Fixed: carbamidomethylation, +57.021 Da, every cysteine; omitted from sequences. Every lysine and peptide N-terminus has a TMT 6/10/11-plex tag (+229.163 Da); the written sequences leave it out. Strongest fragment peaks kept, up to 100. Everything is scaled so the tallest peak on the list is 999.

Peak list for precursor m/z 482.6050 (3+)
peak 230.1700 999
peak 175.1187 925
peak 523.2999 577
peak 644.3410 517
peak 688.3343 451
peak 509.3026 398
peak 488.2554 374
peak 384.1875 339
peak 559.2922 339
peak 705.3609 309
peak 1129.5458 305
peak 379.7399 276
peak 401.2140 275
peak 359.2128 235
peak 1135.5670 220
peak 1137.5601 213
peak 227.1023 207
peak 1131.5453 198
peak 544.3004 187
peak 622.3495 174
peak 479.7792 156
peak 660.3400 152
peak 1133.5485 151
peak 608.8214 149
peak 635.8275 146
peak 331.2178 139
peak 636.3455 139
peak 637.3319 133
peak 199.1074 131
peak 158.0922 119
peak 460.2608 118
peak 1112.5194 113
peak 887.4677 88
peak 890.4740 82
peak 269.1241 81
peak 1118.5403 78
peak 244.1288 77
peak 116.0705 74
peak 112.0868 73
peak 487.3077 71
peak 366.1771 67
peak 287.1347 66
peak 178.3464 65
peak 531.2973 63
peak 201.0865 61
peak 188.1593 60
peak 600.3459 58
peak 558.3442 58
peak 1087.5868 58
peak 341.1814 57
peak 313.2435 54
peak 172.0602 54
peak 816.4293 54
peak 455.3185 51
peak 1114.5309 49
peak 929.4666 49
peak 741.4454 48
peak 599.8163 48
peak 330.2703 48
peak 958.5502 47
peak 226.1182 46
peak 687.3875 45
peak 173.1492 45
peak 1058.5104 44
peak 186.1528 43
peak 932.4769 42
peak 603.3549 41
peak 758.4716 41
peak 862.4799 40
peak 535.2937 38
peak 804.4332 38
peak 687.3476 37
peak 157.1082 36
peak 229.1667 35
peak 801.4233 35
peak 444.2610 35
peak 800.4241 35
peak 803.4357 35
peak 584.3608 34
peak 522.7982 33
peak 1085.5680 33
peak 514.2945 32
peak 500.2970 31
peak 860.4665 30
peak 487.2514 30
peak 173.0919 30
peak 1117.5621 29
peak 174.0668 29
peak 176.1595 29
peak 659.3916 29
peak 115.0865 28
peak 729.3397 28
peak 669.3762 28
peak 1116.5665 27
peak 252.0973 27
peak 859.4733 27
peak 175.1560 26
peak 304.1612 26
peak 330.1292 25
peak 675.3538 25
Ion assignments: 112.0868 Imm-R-NH3, 157.1082 y1-H2O, 158.0922 y1-NH3, 173.0919 internal EA-CO, 175.1187 y1, 199.1074 internal PE-CO, 201.0865 internal EA, 227.1023 internal PE, 230.1700 whole tag, 287.1347 y2-NH3, 304.1612 y2, 330.1292 internal EAE, 331.2178 a1, 359.2128 b1, 379.7399 y4 2+, 384.1875 y3-NH3, 401.2140 y3, 444.2610 y5 2+, 455.3185 internal KP, 460.2608 a2, 479.7792 y6 2+, 487.3077 internal EK, 488.2554 b2, 514.2945 b5-H2O 2+, 523.2999 b5 2+, 531.2973 a3, 535.2937 y7-H2O 2+, 544.3004 y7 2+, 558.3442 internal AEK, 559.2922 b3, 584.3608 internal EKP, 636.3455 b7 2+, 660.3400 a4, 687.3875 internal EAEK, 688.3343 b4, 741.4454 y4-NH3, 758.4716 y4, 958.5502 y6, 1087.5868 y7
Rank 1: EEAEKPER - secure
Mods: only the fixed ones
Monoisotopic mass: 1444.7928 Da
Bond coverage: 7 of 7
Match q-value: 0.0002
Protein: Glucosidase 2 subunit beta (PRKCSH, P14314)
Protein positions: 181-188
Protein's organism: Homo sapiens
Residues whose order the peaks leave open: none

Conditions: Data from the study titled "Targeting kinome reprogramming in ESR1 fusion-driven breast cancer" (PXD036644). Organisms in this study: Homo sapiens and Mus musculus. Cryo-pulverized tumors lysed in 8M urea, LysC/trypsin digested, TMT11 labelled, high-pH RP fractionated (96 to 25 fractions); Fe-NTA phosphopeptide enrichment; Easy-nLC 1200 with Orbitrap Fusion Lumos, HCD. Sample details: material: patient-derived xenograft tumor; clinical group: ER-positive breast cancer; fraction: 05. enzyme=trypsin. Fragmentation mode: HCD.